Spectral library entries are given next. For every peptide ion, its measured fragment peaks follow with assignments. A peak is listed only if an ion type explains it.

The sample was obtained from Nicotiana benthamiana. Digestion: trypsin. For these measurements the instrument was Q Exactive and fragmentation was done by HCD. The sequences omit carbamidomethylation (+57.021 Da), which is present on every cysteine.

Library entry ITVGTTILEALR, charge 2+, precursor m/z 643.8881
173.128	43	internal TV-28
175.119	30	y1
187.144	42	a2
197.128	42	b2-18
199.180	10	internal IL-28
201.123	25	internal TV
215.139	46	b2
227.175	7	internal IL
243.132	7	internal LE
258.144	13	internal TVG
296.196	7	b3-18
359.239	14	y3
488.285	13	y4
527.819	7	y10-18(2+)
601.370	35	y5
714.452	29	y6
815.505	40	y7
916.547	33	y8
955.551	14	y9-18
973.567	100	y9
1054.620	8	y10-18
1072.633	67	y10
1173.678	19	y11
Confidence: 99%